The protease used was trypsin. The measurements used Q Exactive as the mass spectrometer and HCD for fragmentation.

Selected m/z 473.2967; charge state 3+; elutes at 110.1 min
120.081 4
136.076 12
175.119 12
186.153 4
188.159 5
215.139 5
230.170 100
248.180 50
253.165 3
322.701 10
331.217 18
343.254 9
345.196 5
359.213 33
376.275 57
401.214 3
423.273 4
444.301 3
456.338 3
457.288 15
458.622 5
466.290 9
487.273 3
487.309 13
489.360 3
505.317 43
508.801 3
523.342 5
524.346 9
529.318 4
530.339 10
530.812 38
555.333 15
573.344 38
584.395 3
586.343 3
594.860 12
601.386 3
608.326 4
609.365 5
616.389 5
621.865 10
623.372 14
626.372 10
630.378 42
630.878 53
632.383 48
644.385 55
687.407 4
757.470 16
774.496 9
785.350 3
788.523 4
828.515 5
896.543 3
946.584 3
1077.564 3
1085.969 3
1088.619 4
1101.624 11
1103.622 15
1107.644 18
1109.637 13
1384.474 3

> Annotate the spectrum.
376.275,y1 +K[TMT6plex]
505.317,y2 +E
253.165,y2(2+)
331.217,y3(2+) +R
774.496,y4 +L
423.273,y5(2+) +A
946.584,y6 +T
530.339,y7(2+) +L
359.213,b1 +[TMT6plex]-E
573.344,b3 +LT
644.385,b4 +A
757.470,b5 +L
457.288,b6(2+) +R
487.309,y2-H2O
322.701,y3-NH3(2+)
828.515,y5-NH3
555.333,b3-H2O
626.372,b4-H2O
896.543,b6-NH3
444.301,a2
616.389,a4
230.170,whole tag

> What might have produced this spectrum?
[TMT6plex]-ELTALREK[TMT6plex], confident, 99%

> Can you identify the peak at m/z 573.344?
The signal at m/z 573.344 corresponds to b3, namely the first 3 residues (ELT), charge 1+.